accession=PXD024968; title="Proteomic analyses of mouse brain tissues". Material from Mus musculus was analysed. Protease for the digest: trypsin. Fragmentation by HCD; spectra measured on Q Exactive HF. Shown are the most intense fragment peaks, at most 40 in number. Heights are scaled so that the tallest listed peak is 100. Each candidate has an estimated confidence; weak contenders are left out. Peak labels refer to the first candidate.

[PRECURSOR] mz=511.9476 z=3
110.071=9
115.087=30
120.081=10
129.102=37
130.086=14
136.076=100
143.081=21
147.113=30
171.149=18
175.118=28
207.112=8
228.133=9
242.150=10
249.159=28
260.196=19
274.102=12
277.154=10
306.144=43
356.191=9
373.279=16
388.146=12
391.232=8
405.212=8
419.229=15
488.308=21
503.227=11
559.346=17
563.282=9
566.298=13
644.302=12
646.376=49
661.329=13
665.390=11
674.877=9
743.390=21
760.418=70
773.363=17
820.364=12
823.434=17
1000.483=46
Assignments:
y1 147.113
y2 260.196
y3 373.279
y4 488.308
y5 559.346
y6 646.376
y7 760.418
b2 143.081
b3 306.144
b4 419.229
b6 661.329
y1-H2O 129.102
y1-NH3 130.086
y7-NH3 743.390
b6-NH3 644.302
a2 115.087
a4 391.232
int. NL 228.133
int. LQ 242.150
int. YL-CO 249.159
int. SAD 274.102
int. YL 277.154
int. LQN 356.191
int. NSAD 388.146
int. YLQ 405.212
Imm-Y 136.076
First choice: AAYLQNLNSADLLK
Confidence: 99%
Modified residues: none
Monoisotopic mass: 1532.8199 Da
Bonds covered: 11 of 13
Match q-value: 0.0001
Protein's organism: Mus musculus